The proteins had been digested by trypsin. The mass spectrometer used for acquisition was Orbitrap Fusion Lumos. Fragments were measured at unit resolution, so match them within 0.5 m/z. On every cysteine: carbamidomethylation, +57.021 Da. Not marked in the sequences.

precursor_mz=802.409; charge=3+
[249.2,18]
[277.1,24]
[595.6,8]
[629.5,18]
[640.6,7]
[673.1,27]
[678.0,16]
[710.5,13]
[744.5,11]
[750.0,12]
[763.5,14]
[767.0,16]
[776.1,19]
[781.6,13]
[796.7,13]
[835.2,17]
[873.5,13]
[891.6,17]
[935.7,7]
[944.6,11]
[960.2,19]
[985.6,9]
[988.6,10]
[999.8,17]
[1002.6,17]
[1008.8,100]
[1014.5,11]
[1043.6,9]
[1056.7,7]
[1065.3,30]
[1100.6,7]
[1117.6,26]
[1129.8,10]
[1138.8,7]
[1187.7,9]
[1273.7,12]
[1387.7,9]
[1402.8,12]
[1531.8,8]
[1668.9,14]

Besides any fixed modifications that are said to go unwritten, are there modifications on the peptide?
No, nothing to report.

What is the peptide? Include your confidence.
YLLPHLHEEGVDEEDVRINK
Conf.: very strong

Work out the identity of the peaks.
249.2 -> a2, 277.1 -> b2, 595.6 -> b10^2, 629.5 -> y5, 640.6 -> y16^3, 710.5 -> y18^3, 744.5 -> y6, 796.7 -> prec-18^3, 835.2 -> y14^2, 873.5 -> y7, 891.6 -> y15^2, 960.2 -> y16^2, 985.6 -> b8-18 or y8-17, 1002.6 -> y8, 1008.8 -> y17^2, 1065.3 -> y18^2, 1100.6 -> y9-17, 1117.6 -> y9, 1273.7 -> y11, 1402.8 -> y12, 1531.8 -> y13, 1668.9 -> y14

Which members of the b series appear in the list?
b2 and b10.

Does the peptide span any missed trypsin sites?
Yes: after R17 (1 in all).